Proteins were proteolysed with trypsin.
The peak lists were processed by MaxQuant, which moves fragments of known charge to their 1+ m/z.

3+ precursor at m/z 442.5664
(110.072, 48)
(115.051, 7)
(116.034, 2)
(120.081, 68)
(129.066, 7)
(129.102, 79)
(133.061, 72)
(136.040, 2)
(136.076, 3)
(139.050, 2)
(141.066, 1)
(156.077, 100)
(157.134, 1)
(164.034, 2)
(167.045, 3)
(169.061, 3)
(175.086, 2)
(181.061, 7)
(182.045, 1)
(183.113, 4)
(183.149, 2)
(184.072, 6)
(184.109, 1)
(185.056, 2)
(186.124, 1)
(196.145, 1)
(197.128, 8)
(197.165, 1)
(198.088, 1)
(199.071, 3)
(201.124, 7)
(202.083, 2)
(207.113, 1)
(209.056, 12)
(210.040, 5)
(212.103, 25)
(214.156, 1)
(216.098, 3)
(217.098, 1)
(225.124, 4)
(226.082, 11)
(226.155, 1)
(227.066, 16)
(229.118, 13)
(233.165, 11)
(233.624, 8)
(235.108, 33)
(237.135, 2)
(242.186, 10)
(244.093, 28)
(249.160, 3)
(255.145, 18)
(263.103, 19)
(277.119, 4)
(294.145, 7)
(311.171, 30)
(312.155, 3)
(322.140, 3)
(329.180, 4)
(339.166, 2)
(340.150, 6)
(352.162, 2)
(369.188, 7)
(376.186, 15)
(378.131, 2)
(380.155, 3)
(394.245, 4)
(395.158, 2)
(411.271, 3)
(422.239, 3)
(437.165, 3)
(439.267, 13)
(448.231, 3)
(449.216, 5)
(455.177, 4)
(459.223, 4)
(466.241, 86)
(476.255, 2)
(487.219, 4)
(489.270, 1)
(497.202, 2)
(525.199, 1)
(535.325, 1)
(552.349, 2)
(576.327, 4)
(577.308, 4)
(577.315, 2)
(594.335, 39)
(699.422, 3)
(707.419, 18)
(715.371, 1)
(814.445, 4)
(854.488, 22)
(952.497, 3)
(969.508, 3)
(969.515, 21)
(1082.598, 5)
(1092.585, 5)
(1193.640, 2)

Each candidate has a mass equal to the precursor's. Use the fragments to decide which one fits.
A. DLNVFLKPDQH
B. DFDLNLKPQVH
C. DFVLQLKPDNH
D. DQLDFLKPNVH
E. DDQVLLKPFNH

D, that is, DQLDFLKPNVH. b and y ions matched in the spectrum: 2 for A, 4 for B, 2 for C, 11 for D and 1 for E.

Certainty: confident
Marked peaks:
110.07  imm. H
120.08  imm. F
156.08  y1
184.11  PN-CO internal
201.12  LD-CO internal
212.10  PN internal
216.10  a2
226.08  b2-H2O
226.16  KP internal
227.07  b2-NH3
229.12  LD internal
233.62  y4^2+
235.11  DF-CO internal
237.14  y2-H2O
242.19  LK internal
244.09  b2
255.15  y2
263.10  DF internal
311.17  PNV internal
329.18  a3
339.17  b3-H2O
340.15  b3-NH3
352.16  y3-NH3
369.19  y3
376.19  LDF internal
439.27  KPNV internal
448.23  y4-H2O
449.22  y4-NH3
455.18  b4-NH3
466.24  y4
476.26  y8-H2O^2+
489.27  LDFL internal
577.31  y5-NH3
594.34  y5
707.42  y6
854.49  y7
952.50  y8-NH3
969.52  y8
1082.60  y9
1193.64  y10-NH3